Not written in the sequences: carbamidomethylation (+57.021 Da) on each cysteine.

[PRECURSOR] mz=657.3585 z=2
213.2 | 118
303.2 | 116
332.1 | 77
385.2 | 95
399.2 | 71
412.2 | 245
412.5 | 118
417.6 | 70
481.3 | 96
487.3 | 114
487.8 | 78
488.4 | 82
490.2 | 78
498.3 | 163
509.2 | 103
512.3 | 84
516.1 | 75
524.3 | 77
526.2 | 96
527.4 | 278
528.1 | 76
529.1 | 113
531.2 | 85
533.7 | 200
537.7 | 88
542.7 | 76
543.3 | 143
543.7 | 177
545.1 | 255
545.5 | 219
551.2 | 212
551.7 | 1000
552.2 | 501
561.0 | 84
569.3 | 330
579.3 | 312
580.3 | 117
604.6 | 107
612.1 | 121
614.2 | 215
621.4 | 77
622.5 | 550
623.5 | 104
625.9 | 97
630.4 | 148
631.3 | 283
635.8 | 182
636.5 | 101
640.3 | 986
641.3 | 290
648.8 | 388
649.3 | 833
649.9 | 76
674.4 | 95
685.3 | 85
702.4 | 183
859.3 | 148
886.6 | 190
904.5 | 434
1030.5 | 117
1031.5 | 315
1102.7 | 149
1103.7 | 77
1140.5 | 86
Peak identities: {"303.2": "y2", "487.3": "y4", "859.3": "y8", "1030.5": "y10", "516.1": "y10^2", "551.7": "y11^2", "213.2": "b2", "526.2": "b6", "399.2": "y3-NH3", "569.3": "y5-NH3", "509.2": "b6-NH3", "648.8": "precursor-H2O^2", "649.3": "precursor-NH3^2"}
Peptide: LVANGAN(deam)SVALQR [0.40]; LVAN(deam)GANSVALQR [0.30]; LVANGANSVALQ(deam)R [0.15]
The site of the modification is ambiguous.
Neutral mass: 1312.702 Da

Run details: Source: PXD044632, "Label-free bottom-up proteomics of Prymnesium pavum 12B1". Taxon: Prymnesium parvum. Peptides were generated by digestion with trypsin. Mass spectrometer Orbitrap Fusion, fragmentation CID. Expect fragment mass errors of up to 0.5 m/z.